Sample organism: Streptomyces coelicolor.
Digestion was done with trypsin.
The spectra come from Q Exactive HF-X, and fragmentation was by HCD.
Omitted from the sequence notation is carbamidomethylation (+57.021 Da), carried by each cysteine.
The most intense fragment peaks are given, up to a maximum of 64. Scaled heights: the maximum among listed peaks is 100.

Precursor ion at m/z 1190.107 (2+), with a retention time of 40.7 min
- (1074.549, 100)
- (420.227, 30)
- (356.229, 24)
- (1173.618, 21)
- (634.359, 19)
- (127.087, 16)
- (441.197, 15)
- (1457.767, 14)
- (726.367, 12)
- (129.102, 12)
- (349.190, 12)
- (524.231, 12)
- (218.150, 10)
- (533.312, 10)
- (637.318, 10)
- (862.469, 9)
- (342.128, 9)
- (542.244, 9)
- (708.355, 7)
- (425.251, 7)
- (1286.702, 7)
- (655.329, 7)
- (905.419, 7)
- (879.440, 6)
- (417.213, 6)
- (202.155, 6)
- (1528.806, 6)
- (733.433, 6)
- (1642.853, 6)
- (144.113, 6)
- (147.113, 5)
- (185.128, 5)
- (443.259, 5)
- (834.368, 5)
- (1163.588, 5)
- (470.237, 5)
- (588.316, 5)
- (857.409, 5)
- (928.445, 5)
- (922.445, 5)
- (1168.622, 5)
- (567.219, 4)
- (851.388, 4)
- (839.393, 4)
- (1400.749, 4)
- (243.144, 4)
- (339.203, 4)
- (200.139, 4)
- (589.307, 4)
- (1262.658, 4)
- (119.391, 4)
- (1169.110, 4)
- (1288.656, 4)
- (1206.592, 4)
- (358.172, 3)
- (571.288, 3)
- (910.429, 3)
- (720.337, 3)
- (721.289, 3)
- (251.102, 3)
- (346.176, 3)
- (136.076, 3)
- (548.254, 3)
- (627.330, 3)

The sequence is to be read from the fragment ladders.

Charge 2+ and m/z 1190.107 put the neutral mass of the precursor at 2378.199 Da.

From the C-terminus, the y series, with water plus one proton (19.018) as its origin:
y1 147.113: +128.095 = K
y2 218.150: +71.037 = A
y3 349.190: +131.040 = M
y4 420.227: +71.037 = A
y5 533.312: +113.085 = L/I
y6 634.359: +101.047 = T
y7 733.433: +99.074 = V
y8 862.469: +129.036 = E
y10 1074.549: +212.080 = perhaps D + P (order unknown)
y11 1173.618: +99.069 = V
y12 1286.702: +113.084 = L/I
y13 1400.749: +114.047 = N
y14 1457.767: +57.018 = G
y15 1528.806: +71.039 = A
y16 1642.853: +114.047 = N
Subtract the last y ion from the whole peptide (MH+): 736.35 = an unread stretch

b series from the N-terminal end, starting value H+ (1.007):
b2 185.128: +184.121 = perhaps A + L/I (order unknown)
b3 356.229: +171.101 = K(+43.01)
b4 443.259: +87.030 = S
b 922.445: +479.186 = an unread stretch
b 1206.592: +284.147 = perhaps F + H, or Q + R (order unknown)

b 443.259 plus y 1642.853 differs from the neutral mass plus two protons by 294.10 = perhaps F + M(+15.99), or M + Y (order unknown)

Sequence with mass gaps: <gap 184.121>K(+43.01)S<gap 294.10>NAGNLV<gap 212.080>EVTLAMAK. Leu and Ile weigh the same, so both are written L.

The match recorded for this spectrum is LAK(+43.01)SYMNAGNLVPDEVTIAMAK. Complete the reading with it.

184.121 Da is LA, whose residues add up to 184.121.
294.10 Da is YM, whose residues add up to 294.104.
212.080 Da is PD, whose residues add up to 212.080.
Peptide mass: 2378.197 Da (calculated).

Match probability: 90%
Peak identities: {"147.113": "y1", "218.150": "y2", "349.190": "y3", "420.227": "y4", "533.312": "y5", "634.359": "y6", "733.433": "y7", "862.469": "y8", "1074.549": "y10", "1173.618": "y11", "1286.702": "y12", "1400.749": "y13", "1457.767": "y14", "1528.806": "y15", "1642.853": "y16", "185.128": "b2", "356.229": "b3", "443.259": "b4", "922.445": "b8", "1206.592": "b11", "129.102": "y1-H2O", "200.139": "y2-H2O", "339.203": "b3-NH3", "425.251": "b4-H2O", "588.316": "b5-H2O", "720.337": "b6-NH3", "905.419": "b8-NH3", "243.144": "AK(+43.01) internal", "251.102": "SY internal", "342.128": "PDE internal", "417.213": "TIAM internal", "441.197": "VPDE internal", "542.244": "PDEVT internal", "655.329": "PDEVTI internal", "136.076": "immonium Y"}